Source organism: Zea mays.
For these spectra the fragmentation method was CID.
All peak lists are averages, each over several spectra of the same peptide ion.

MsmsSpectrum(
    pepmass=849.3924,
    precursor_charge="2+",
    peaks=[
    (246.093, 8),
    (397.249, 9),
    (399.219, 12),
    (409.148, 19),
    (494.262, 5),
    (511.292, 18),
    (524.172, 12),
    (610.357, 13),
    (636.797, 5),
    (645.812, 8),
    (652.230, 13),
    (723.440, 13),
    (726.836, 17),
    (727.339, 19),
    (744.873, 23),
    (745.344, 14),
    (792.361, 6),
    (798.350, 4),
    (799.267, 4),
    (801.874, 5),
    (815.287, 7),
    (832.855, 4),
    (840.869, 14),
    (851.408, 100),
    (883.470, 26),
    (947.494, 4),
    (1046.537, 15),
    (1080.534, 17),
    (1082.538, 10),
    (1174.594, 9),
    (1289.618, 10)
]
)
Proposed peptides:
- NMYDQYC(cam)LVNHLK [firm]
Elemental formula: C74H112N20O22S2
Calculated mass: 1696.7701 Da
Bonds covered: 10 of 12
Residues the ladder does not order: H11-K13
Annotated peaks:
y7 883.47
y11++ iso1 727.34
b3 409.15
y4 511.29
y11++ 726.84
y8 1046.54
parent-NH3++ 840.87
y6 723.44
b5 652.23
y5 610.36
b4 524.17
y10 1289.62
y9 1174.59
y3 397.25
b6 815.29
y12++ 792.36
y10-NH3++ 636.80
y4-NH3 494.26